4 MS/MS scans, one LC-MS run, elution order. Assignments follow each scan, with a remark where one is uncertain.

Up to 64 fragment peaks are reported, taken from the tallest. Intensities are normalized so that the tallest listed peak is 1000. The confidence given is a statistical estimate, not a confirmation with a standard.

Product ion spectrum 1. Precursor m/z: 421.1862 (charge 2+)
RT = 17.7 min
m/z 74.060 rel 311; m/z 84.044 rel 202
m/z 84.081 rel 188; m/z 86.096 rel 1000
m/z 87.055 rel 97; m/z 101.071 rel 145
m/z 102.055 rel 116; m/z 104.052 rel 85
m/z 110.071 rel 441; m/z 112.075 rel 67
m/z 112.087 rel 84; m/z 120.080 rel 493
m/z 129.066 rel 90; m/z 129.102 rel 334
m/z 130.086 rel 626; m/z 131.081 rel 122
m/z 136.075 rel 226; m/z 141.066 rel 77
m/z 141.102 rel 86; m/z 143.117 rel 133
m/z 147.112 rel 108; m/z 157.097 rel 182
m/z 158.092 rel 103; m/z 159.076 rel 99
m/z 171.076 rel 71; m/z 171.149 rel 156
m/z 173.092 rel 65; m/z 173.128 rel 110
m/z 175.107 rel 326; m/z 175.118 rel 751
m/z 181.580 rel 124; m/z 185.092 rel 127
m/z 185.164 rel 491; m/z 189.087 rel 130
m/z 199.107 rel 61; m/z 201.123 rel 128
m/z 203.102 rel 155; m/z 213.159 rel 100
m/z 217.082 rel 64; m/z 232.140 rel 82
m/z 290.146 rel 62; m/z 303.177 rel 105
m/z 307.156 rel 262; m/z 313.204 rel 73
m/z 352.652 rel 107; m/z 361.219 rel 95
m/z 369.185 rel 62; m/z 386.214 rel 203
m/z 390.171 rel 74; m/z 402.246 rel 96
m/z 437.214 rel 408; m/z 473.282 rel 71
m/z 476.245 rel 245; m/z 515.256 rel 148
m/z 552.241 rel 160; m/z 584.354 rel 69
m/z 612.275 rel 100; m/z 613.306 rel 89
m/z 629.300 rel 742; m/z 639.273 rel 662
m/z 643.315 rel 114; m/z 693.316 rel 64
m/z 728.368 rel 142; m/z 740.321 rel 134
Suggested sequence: TTSDFDR [secure]
Theoretical neutral mass: 840.3614 Da | Bonds covered: 6 of 6 | Peptide ends: one end was not made by the enzyme | Residues the ladder does not order: none
Ion assignments:
* 175.118 = y1
* 639.273 = y5
* 120.080 = immonium F
* 437.214 = y3
* 175.107 = a2
* 74.060 = a1
* 552.241 = y4
* 203.102 = b2
* 740.321 = y6
* 185.092 = b2-H2O
* 158.092 = y1-NH3
* 112.087 = immonium R-NH3
* 290.146 = y2

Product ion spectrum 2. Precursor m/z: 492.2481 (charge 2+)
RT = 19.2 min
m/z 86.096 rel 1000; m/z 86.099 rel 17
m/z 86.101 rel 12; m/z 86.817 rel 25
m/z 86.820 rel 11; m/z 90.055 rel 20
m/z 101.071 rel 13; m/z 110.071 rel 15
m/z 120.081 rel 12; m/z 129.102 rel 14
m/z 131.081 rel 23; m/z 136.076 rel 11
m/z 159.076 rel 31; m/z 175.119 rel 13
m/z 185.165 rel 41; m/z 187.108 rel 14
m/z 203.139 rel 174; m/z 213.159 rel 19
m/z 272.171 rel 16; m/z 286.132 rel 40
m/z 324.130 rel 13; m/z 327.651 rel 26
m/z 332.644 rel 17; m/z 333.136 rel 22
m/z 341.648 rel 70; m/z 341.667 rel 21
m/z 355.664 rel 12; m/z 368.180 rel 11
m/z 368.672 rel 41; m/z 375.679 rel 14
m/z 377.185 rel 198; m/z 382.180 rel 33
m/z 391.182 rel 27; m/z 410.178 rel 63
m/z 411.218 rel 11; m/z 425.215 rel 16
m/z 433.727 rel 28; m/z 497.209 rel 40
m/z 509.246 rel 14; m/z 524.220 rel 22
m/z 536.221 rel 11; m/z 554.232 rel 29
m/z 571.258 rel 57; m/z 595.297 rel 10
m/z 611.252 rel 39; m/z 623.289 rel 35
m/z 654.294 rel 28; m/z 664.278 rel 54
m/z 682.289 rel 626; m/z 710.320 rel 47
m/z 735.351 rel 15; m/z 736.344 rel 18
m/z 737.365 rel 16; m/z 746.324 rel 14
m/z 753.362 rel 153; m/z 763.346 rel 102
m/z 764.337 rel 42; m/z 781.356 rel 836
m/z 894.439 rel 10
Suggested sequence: no confident match

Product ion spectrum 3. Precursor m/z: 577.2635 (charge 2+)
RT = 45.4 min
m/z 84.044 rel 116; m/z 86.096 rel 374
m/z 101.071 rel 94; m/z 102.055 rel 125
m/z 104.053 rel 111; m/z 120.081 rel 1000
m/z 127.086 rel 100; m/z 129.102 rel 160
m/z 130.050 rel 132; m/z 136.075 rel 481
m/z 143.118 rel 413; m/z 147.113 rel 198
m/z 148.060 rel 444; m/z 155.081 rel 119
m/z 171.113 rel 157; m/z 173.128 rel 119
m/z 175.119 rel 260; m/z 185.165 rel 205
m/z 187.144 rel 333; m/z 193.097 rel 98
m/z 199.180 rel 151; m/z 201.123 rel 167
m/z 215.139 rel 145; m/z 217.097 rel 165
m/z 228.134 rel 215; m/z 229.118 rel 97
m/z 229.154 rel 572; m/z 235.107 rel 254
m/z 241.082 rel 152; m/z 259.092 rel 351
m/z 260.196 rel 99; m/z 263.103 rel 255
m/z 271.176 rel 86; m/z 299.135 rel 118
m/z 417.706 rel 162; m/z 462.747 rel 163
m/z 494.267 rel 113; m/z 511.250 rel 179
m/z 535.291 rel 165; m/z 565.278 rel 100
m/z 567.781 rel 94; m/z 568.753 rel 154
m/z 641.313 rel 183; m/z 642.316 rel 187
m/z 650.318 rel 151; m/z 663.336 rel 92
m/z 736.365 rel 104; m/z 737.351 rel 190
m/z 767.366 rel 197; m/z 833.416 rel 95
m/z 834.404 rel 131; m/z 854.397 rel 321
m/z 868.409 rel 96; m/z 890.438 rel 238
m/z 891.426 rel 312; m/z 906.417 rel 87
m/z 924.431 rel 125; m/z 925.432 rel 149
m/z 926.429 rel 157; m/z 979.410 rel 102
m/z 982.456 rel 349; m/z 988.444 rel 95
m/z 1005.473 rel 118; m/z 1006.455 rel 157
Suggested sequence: FDGARDMWR [outside chance]
Ion assignments:
* 120.081 = immonium F
* 891.426 = y7
* 175.119 = y1
* 263.103 = b2
* 235.107 = a2
* 417.706 = y6²⁺
* 1006.455 = y8
* 568.753 = parent-NH3²⁺
* 834.404 = y6
* 104.053 = immonium M
* 979.410 = b8
* 988.444 = y8-H2O

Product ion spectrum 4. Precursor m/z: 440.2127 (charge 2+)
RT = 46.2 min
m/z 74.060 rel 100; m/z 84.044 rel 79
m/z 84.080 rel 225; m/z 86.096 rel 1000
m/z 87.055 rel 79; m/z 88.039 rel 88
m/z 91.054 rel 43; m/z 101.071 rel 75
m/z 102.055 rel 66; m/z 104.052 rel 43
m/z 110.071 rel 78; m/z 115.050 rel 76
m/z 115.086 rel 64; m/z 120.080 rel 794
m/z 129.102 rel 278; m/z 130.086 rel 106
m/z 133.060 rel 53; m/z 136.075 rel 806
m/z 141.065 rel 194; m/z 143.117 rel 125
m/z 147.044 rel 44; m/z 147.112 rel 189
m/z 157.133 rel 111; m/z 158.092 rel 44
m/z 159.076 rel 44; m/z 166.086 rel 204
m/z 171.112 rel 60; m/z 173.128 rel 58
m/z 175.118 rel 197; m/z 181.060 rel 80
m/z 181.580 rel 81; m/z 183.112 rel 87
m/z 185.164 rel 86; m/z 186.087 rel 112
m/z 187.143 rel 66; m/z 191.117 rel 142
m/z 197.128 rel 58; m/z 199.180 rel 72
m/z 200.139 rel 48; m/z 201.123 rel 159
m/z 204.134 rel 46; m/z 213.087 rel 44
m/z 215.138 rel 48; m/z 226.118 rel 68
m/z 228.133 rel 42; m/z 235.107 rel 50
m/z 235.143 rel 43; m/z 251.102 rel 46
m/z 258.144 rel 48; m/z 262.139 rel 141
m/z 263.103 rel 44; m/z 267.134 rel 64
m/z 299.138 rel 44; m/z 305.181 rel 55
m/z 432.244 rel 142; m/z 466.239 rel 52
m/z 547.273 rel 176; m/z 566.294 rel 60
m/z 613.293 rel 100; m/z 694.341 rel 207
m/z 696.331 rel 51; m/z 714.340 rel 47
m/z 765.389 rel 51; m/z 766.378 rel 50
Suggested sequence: GGAFDGIDK [secure]
Theoretical neutral mass: 878.4134 Da | Bonds covered: 6 of 8 | Peptide ends: one end was not made by the enzyme | Residues the ladder does not order: G6-I7
Ion assignments:
* 86.096 = immonium L/I
* 120.080 = immonium F
* 129.102 = y1-H2O
* 84.080 = immonium K-NH3
* 694.341 = y6
* 147.112 = y1
* 547.273 = y5
* 432.244 = y4
* 262.139 = y2
* 186.087 = b3
* 130.086 = y1-NH3
* 88.039 = immonium D
* 87.055 = a2
* 115.050 = b2
* 158.092 = a3

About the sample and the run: Proteolysis: trypsin. The measurements used Q Exactive as the mass spectrometer and HCD for fragmentation.